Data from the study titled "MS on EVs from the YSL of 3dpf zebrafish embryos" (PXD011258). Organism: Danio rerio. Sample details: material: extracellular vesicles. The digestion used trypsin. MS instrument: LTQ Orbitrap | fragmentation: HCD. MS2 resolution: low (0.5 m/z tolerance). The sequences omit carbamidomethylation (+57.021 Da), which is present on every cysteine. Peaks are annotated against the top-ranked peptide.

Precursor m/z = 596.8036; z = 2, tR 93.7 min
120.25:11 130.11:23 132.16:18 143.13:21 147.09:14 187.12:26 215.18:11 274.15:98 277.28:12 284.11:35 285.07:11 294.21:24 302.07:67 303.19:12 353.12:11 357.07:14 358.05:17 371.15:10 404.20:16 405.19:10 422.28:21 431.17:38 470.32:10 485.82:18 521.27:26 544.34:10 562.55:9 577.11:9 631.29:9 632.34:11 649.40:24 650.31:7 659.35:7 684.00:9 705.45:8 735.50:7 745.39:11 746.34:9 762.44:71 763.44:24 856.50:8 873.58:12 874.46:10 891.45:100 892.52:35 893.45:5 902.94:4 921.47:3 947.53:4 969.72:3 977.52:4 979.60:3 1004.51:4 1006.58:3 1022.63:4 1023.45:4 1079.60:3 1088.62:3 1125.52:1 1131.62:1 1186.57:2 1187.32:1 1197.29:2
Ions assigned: 130.11: y1-NH3, 147.09: y1, 274.15: a2, 284.11: b2-H2O, 294.21: y2, 302.07: b2, 404.20: y3-H2O, 422.28: y3, 431.17: b3, 521.27: y4, 544.34: b4, 632.34: y5-NH3, 649.40: y5, 650.31: y5 isotope, 745.39: y6-NH3, 762.44: y6, 763.44: y6 isotope, 891.45: y7, 892.52: y7 isotope
Leading candidate: DWELQVQFK
Est. probability: 0.99
Alternatives: nothing close
Mods: none
Mass error: +0.2 ppm
Share of listed intensity explained: 64%
Cleavages seen: 7 of 8
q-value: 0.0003
Protein match: Lectin, mannose-binding 2-like b (lman2lb, Q08C89)
Position in protein: 114-122
Taxon: Danio rerio